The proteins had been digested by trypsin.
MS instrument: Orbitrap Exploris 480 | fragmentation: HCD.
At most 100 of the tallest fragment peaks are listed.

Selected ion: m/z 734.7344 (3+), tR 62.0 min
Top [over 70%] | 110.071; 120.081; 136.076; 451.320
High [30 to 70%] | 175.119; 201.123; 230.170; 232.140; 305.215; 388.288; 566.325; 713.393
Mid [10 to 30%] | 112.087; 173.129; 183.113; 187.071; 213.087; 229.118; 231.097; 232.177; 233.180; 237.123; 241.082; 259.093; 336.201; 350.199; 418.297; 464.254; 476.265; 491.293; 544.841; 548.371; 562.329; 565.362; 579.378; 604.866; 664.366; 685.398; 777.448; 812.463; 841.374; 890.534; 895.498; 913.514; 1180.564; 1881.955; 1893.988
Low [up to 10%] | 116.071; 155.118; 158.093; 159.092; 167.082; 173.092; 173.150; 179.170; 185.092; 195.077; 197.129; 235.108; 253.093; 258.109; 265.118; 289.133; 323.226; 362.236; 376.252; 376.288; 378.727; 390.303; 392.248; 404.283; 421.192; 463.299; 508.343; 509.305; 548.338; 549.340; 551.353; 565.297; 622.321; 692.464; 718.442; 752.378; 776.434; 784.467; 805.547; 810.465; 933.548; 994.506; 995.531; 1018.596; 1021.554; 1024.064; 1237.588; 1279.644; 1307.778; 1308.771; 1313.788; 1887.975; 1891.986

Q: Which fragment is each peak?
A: 112.087 is imm(R-NH3), 120.081 is imm(F), 158.093 is y1-NH3+, 159.092 is imm(W), 175.119 is y1+, 289.133 is y2-NH3+, 305.215 is intact tag, 463.299 is a1+, 476.265 is y4+, 491.293 is b1+, 604.866 is b5++, 752.378 is y6+, 994.506 is y8+, 1180.564 is y10+, 1279.644 is y11+

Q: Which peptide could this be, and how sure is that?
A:
1. [TMTpro]-WK[TMTpro]VGEIEFEGLMR (90%)

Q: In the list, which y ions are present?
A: y1, y4, y6, y8, y10 and y11.